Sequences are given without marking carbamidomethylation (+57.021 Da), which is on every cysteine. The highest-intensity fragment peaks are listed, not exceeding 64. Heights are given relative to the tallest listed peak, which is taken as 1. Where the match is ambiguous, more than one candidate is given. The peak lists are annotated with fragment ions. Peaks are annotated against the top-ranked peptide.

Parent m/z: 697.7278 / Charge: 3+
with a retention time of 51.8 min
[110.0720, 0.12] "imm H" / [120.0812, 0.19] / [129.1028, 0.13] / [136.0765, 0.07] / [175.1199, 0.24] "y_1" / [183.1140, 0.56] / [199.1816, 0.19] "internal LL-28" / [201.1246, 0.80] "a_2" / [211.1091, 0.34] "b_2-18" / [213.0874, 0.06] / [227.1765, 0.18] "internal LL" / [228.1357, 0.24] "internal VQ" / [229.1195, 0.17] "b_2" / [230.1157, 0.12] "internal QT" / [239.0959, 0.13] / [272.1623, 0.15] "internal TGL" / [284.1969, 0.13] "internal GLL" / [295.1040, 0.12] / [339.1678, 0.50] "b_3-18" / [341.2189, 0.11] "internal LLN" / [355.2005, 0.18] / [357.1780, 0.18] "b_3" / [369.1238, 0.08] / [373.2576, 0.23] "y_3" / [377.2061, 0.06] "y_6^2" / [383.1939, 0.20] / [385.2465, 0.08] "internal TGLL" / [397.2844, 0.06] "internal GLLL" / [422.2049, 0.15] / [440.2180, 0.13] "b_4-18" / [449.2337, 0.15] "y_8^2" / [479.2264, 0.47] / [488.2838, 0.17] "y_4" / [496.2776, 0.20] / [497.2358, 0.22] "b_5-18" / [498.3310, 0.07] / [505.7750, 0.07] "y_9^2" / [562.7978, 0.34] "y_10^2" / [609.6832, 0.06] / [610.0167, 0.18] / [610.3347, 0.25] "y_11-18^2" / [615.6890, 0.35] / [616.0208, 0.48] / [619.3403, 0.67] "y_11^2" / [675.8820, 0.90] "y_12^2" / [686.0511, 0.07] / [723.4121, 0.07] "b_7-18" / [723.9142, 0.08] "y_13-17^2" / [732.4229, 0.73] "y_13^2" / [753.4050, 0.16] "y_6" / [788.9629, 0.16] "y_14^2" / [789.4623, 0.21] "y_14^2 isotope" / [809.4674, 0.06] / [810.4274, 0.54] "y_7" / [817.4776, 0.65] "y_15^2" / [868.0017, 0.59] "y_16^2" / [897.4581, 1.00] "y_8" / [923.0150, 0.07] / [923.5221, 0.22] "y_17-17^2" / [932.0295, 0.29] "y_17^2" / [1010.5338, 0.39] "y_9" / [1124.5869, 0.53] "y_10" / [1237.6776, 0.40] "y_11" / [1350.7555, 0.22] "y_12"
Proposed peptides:
#1 EVQTGLLLLNLSGHQDVVR, probability 99%
Chemical formula: C91H155N27O29
Theoretical neutral mass: 2090.1484 Da
Explained intensity: 77%
Bond coverage: 15 of 18
Protein match: WD repeat and SOCS box-containing protein 2 (WSB2, Q9NYS7)
Protein positions: 139-157
Precursor neutral mass: 2090.162 Da
Residues the ladder does not order: E1-V2, H14-Q15

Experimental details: Sample: Homo sapiens. Fragmentation type: HCD.